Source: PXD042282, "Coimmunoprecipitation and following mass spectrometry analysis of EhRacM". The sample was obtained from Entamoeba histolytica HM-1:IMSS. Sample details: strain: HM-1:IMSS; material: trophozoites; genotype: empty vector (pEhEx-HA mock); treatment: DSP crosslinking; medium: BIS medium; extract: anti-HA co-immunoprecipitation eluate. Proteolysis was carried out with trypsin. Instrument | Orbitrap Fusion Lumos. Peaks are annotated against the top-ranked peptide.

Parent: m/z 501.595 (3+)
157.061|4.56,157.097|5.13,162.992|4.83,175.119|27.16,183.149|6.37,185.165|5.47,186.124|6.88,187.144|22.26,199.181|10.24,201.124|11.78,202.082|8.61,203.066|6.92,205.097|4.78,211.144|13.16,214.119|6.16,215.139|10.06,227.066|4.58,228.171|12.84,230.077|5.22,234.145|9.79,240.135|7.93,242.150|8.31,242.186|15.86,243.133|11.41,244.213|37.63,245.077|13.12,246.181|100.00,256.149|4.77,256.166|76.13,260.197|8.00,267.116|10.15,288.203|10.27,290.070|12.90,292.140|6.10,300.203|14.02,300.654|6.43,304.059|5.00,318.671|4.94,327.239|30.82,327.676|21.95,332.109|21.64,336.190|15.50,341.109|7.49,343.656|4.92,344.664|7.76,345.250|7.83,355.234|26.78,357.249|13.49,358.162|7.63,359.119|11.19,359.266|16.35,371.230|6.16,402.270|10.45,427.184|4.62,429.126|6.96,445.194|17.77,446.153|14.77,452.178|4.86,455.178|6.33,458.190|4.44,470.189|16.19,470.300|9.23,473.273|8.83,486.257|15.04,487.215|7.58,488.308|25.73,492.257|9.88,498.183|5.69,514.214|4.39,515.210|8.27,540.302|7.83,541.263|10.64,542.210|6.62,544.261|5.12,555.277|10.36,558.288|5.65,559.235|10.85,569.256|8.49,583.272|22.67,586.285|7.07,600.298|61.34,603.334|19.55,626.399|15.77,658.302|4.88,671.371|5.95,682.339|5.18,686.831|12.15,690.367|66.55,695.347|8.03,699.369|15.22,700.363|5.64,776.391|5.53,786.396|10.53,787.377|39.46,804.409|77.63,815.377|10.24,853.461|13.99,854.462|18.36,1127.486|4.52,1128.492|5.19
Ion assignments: {"y2-H2O": 228.171, "b2": 242.186, "y2": 246.181, "b5-NH3^2+": 292.140, "b5^2+": 300.654, "int. SDE": 332.109, "int. EDN-H2O": 341.109, "int. DEL": 358.162, "int. EDN": 359.119, "y3": 359.266, "b3": 371.230, "int. SDEL": 445.194, "int. NSDE": 446.153, "int. EDNV": 458.190, "y4-H2O": 470.300, "b4": 486.257, "int. KEDN": 487.215, "y4": 488.308, "b5-NH3": 583.272, "b5": 600.298, "y5": 603.334, "a6": 671.371, "b6-NH3": 682.339, "y12-NH3^2+": 686.831, "y6": 690.367, "y12^2+": 695.347, "b6": 699.369, "y7-H2O": 786.396, "y7-NH3": 787.377, "y7": 804.409, "b10-NH3": 1127.486, "b10-NH3 isotope": 1128.492}
Shortlist:
1. IKEDNVNSDELVK - firm, 99%
Elemental formula: C63H107N17O25; Intensity explained: 46%; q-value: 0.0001; Order taken from the database: V12-K13